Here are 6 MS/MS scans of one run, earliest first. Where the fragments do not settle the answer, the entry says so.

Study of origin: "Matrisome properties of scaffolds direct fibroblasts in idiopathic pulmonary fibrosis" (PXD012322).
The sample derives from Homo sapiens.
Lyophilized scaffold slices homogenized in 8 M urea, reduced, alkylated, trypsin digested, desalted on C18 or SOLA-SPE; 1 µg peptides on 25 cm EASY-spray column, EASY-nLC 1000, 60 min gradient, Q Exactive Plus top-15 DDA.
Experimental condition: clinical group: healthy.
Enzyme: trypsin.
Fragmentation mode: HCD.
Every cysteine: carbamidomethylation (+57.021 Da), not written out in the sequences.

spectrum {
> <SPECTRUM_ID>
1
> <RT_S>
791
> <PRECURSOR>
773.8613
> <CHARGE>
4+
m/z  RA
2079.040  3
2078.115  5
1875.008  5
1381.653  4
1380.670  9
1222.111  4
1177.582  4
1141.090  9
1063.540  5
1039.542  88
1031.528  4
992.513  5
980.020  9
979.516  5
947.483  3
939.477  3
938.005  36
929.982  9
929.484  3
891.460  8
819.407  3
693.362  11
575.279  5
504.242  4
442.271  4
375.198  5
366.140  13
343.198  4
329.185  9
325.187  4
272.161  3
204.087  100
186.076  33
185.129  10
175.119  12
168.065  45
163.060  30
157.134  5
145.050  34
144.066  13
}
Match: IASAVQKN[Glycan:HexNAc2Hex5]ATSTKAEAER isolated at M+1 (confidence 90%)
Species: Homo sapiens
Neutral mass: 3091.416 Da (M+1 peak)
Explained peaks: 204.087 HexNAc, 1039.542 Y1^2+, 168.065 HexNAc-2H2O, 938.005 Y0^2+, 186.076 HexNAc-H2O, 366.140 HexHexNAc, 144.066 HexNAc fragment, 175.119 y1, 693.362 Y1^3+, 185.129 b2, 329.185 internal KAE, 1141.090 Y2^2+, 891.460 y8, 575.279 y5, 1063.540 y10, 157.134 a2, 1875.008 Y0, 375.198 y3, 325.187 b4-H2O, 1177.582 y11, 343.198 b4, 1222.111 Y3^2+, 504.242 y4, 442.271 b5, 272.161 b3

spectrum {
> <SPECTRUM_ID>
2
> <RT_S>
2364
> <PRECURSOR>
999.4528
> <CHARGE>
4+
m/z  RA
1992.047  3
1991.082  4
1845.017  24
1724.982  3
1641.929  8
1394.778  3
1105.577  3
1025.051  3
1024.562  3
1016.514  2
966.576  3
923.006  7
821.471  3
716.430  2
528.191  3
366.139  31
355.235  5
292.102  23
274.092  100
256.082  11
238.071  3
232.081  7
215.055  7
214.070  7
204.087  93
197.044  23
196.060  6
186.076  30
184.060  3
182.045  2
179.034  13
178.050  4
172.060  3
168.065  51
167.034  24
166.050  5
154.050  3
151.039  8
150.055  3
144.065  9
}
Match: LLQVVYLHSNN[Glycan:HexNAc4Hex5Fuc1NeuAc2]ITK isolated at M+2 (confidence 90%)
Species: Homo sapiens
Neutral mass: 3993.782 Da (M+2 peak)
Explained peaks: 274.092 NeuAc-H2O, 204.087 HexNAc, 168.065 HexNAc-2H2O, 366.139 HexHexNAc, 186.076 HexNAc-H2O, 1845.017 Y1, 292.102 NeuAc, 144.065 HexNAc fragment, 1641.929 Y0, 923.006 Y1^2+, 355.235 b3, 1991.082 Y1+Fuc, 1024.562 Y2^2+, 966.576 b8, 528.191 Hex2HexNAc, 821.471 Y0^2+, 1394.778 b12, 1105.577 Y3^2+, 716.430 b6

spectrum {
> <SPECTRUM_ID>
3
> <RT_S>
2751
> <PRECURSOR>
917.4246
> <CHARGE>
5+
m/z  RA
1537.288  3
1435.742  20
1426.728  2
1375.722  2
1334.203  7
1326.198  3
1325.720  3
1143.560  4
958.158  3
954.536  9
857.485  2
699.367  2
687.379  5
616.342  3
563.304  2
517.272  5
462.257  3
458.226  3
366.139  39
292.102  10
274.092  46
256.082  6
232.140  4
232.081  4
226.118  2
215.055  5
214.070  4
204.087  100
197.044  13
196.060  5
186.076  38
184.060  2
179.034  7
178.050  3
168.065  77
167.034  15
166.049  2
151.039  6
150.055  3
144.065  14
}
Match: VDKDLQSLEDILHQVEN[Glycan:HexNAc4Hex5NeuAc1]KTSEVK isolated at M+2 (confidence 90%)
Species: Homo sapiens
Neutral mass: 4582.087 Da (M+2 peak)
Explained peaks: 204.087 HexNAc, 168.065 HexNAc-2H2O, 274.092 NeuAc-H2O, 366.139 HexHexNAc, 186.076 HexNAc-H2O, 1435.742 Y1^2+, 144.065 HexNAc fragment, 292.102 NeuAc, 1334.203 Y0^2+, 1143.560 b10, 458.226 b4, 462.257 y4, 1537.288 Y2^2+, 699.367 b6, 563.304 y5

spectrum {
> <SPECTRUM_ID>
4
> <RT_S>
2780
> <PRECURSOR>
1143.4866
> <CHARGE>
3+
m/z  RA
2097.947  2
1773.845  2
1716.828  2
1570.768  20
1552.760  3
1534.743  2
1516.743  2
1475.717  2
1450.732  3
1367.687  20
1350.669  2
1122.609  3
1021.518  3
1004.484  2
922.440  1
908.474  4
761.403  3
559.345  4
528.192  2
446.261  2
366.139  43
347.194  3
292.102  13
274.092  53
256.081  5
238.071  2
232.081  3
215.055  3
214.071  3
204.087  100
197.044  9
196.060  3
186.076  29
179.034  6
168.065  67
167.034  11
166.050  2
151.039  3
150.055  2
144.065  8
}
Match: N[Glycan:HexNAc4Hex5Fuc1NeuAc1]MTLFSDLVAEK isolated at M+1 (confidence 90%)
Species: Homo sapiens
Neutral mass: 3427.438 Da (M+1 peak)
Explained peaks: 204.087 HexNAc, 168.065 HexNAc-2H2O, 274.092 NeuAc-H2O, 366.139 HexHexNAc, 186.076 HexNAc-H2O, 1570.768 Y1, 1367.687 Y0, 292.102 NeuAc, 144.065 HexNAc fragment, 559.345 y5, 908.474 y8, 761.403 y7, 1021.518 b9, 1122.609 y10, 347.194 y3, 528.192 Hex2HexNAc, 1716.828 Y1+Fuc, 2097.947 Y4, 1004.484 b9-NH3, 1773.845 Y2, 446.261 y4, 922.440 b8

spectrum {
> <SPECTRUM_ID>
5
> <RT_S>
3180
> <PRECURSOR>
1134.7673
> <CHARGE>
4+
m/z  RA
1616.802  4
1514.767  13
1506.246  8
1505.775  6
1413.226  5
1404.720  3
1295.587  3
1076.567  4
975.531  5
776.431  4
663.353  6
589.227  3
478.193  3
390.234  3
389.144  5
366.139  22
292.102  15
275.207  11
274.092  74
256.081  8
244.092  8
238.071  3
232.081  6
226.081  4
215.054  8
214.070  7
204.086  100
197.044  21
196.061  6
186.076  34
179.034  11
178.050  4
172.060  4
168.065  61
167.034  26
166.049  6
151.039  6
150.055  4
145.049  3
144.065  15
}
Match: ENYAELLEDAFLKN[Glycan:HexNAc3Hex5NeuAc1]VTAQICIDKK (confidence 90%)
Species: Homo sapiens
Neutral mass: 4535.040 Da
Explained peaks: 204.086 HexNAc, 274.092 NeuAc-H2O, 168.065 HexNAc-2H2O, 186.076 HexNAc-H2O, 366.139 HexHexNAc, 292.102 NeuAc, 144.065 HexNAc fragment, 1514.767 Y1^2+, 275.207 y2, 244.092 b2, 663.353 y5, 389.144 b3-H2O, 1413.226 Y0^2+, 975.531 y8, 1076.567 y9, 226.081 b2-H2O, 776.431 y6, 478.193 b4, 390.234 y3, 589.227 b5-H2O, 1295.587 b11

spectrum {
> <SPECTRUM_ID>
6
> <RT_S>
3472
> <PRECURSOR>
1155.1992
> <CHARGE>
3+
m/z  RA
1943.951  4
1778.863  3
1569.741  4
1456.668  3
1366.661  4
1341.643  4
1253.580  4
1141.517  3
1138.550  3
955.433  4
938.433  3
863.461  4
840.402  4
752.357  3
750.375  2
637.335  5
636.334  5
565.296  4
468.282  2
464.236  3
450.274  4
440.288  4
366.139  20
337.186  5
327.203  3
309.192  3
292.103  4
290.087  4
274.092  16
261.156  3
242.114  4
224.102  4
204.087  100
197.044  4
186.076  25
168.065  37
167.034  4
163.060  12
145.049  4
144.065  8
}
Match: not identified
Neutral mass: 3462.576 Da